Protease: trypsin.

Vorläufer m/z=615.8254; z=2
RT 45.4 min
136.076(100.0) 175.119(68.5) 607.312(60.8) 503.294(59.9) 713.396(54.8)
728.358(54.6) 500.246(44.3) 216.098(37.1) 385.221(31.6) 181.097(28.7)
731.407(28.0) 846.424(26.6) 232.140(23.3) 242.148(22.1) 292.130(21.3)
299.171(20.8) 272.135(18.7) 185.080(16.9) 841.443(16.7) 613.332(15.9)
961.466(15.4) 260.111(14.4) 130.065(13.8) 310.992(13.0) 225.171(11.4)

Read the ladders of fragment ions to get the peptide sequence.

The precursor sits at m/z 615.8254 with charge 2+, so the neutral mass is 1229.636 Da.

y ions: C-terminus first, starting mass water plus a proton (19.018):
y1 175.119: +156.101 = R
y 503.294: +328.175 = a gap of unknown composition
y 731.407: +228.113 = maybe D + L/I, or E + V, or M + P; order not shown
y 846.424: +115.017 = D
y 961.466: +115.042 = D
Intact peptide (MH+) less the final y ion: 269.18 = maybe L/I + R; order not shown

Take a proton (1.007) as the start and read the b series from the N-terminus:
b 385.221: +384.214 = a gap of unknown composition
b 500.246: +115.025 = D
b 613.332: +113.086 = L/I
b 728.358: +115.026 = D
b 841.443: +113.085 = L/I
Final b -> MH+ less water: 371.19 = a gap of unknown composition

From b 841.443, y 175.119 and the neutral mass: 215.09 = maybe N + T, or Q + S; order not shown

Sequence with mass gaps: [gap 269.18]DDLDL[gap 215.09]R. Each L may be isoleucine.

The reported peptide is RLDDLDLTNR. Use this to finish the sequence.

269.18 Da is RL, whose residues add up to 269.185.
215.09 Da is TN, whose residues add up to 215.091.
Whole peptide: calculated 1229.636 Da, measured 1229.636.

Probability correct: 0.99
Assigned peaks:
y1: 175.119
internal-TN: 216.098
y2-NH3: 272.135
b3: 385.221
b4: 500.246
y4: 503.294
parent-NH3 2+: 607.312
b5: 613.332
y6-H2O: 713.396
b6: 728.358
y6: 731.407
b7: 841.443
y7: 846.424
y8: 961.466